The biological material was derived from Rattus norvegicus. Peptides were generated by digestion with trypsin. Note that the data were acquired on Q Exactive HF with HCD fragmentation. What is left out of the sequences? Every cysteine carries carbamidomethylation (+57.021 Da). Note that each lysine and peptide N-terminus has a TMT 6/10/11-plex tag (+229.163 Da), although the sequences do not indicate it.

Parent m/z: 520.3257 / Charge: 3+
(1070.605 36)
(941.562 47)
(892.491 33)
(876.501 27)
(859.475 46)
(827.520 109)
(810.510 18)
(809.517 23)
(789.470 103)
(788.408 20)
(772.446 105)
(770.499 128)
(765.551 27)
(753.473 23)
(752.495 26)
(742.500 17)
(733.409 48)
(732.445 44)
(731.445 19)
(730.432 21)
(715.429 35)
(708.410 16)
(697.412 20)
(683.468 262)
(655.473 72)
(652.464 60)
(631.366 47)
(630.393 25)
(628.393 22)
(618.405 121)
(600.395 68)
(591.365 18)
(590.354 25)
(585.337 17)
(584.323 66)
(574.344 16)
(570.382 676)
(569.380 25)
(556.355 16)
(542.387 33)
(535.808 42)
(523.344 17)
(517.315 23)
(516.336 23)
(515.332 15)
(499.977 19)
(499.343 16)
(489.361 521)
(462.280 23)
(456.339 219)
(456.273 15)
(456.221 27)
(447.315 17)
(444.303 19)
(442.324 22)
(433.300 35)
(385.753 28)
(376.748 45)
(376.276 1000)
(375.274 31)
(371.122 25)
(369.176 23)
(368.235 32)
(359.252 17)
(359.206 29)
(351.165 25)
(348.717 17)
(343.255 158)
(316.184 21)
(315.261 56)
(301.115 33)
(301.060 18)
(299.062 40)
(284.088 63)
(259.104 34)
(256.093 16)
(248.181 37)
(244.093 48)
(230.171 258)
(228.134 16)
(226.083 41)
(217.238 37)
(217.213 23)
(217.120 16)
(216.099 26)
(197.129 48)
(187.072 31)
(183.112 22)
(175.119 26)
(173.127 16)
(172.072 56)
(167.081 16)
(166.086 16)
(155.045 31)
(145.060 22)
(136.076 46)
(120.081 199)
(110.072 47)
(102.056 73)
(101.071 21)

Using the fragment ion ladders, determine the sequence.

Neutral mass 1557.955 Da (precursor m/z 520.3257, 3+).

Here is the y series, read from the C-terminus and starting from water plus a proton (19.018):
y1 376.276: +357.258 = K(+229.16)
y2 489.361: +113.085 = L/I
y3 618.405: +129.044 = E
y4 732.445: +114.040 = N
y5 789.470: +57.025 = G
y6 876.501: +87.031 = S
Delta mass, final y ion to intact peptide (MH+): 682.46 = a gap (residues unknown)

b ions, from the N-terminus, starting at a proton (1.007):
b1 343.255: +342.248 = L/I with the terminal +229.16
b2 456.339: +113.084 = L/I
b3 570.382: +114.043 = N
b4 683.468: +113.086 = L/I
b5 770.499: +87.031 = S
b6 827.520: +57.021 = G
b7 941.562: +114.042 = N
b8 1070.605: +129.043 = E
Last b ion to whole peptide (MH+, less water): 470.35 = a gap (could be K(+229.16) + L/I, in either order)

Matched peptide: ILNLSGNELK. Calculated mass: 1557.950 Da. Note that the steps do not separate L from I.

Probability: 0.99
Fragment assignments: 376.276 -> y1; 489.361 -> y2; 618.405 -> y3; 732.445 -> y4; 789.470 -> y5; 876.501 -> y6; 343.255 -> b1; 456.339 -> b2; 570.382 -> b3; 683.468 -> b4; 770.499 -> b5; 827.520 -> b6; 941.562 -> b7; 1070.605 -> b8; 359.252 -> y1-NH3; 600.395 -> y3-H2O; 772.446 -> y5-NH3; 859.475 -> y6-NH3; 752.495 -> b5-H2O; 753.473 -> b5-NH3; 809.517 -> b6-H2O; 315.261 -> a1; 542.387 -> a3; 655.473 -> a4; 742.500 -> a5; 145.060 -> int SG; 172.072 -> int GN; 216.099 -> int NE-CO; 226.083 -> int NE-H2O; 228.134 -> int LN; 244.093 -> int NE; 259.104 -> int SGN; 301.115 -> int GNE; 102.056 -> imm. E; 230.171 -> intact tag